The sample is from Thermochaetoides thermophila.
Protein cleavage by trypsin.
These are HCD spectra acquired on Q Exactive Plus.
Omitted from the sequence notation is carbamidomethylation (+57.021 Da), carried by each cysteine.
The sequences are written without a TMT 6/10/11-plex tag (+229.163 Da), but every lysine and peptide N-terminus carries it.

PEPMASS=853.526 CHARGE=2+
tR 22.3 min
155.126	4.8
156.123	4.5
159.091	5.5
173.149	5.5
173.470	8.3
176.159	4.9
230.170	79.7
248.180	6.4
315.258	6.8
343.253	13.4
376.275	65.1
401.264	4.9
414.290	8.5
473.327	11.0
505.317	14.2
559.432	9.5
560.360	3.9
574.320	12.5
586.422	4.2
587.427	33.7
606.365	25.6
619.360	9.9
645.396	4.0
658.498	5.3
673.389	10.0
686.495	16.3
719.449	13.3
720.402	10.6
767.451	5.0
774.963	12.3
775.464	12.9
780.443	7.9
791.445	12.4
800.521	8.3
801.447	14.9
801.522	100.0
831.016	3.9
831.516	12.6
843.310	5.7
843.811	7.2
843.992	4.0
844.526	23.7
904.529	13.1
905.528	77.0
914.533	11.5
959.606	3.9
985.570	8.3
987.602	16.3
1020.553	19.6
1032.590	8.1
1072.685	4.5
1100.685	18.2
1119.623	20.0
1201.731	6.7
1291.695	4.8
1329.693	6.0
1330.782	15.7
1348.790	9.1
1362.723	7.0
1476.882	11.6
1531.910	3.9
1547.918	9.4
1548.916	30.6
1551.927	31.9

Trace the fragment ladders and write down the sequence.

Precursor: m/z 853.526; charge: 2+; neutral mass: 1705.037 Da.

y series from the C-terminal end, starting value H2O + H+ (19.018):
y1 376.275: +357.257 = K(+229.16)
y2 505.317: +129.042 = E
y3 606.365: +101.048 = T
y4 719.449: +113.084 = L/I
y5 905.528: +186.079 = W
y6 1020.553: +115.025 = D
y7 1119.623: +99.070 = V
Gap between the last y ion and the whole peptide (MH+): 586.42 = K(+229.16) with the terminal +229.16

Take a proton (1.007) as the start and read the b series from the N-terminus:
b1 587.427: +586.420 = K(+229.16) with the terminal +229.16
b2 686.495: +99.068 = V
b3 801.522: +115.027 = D
b4 987.602: +186.080 = W
b5 1100.685: +113.083 = L/I
b6 1201.731: +101.046 = T
b7 1330.782: +129.051 = E
Beyond the last b ion, up to the whole peptide (MH+, less water): 357.25 = K(+229.16)

Answer: the peptide is KVDWLTEK, with calculated mass 1705.038 Da. The steps do not tell L from I, so the letters chosen there are not shown by the ladders.

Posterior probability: 99%
Ions assigned: 376.275 -> y(1) +K; 505.317 -> y(2) +E; 606.365 -> y(3) +T; 719.449 -> y(4) +L; 905.528 -> y(5) +W; 1020.553 -> y(6) +D; 1119.623 -> y(7) +V; 587.427 -> b(1) +K; 686.495 -> b(2) +V; 801.522 -> b(3) +D; 987.602 -> b(4) +W; 1100.685 -> b(5) +L; 1201.731 -> b(6) +T; 1330.782 -> b(7) +E; 559.432 -> a(1); 658.498 -> a(2); 959.606 -> a(4); 1072.685 -> a(5); 844.526 -> parent-H2O²⁺; 159.091 -> imm(W); 230.170 -> intact tag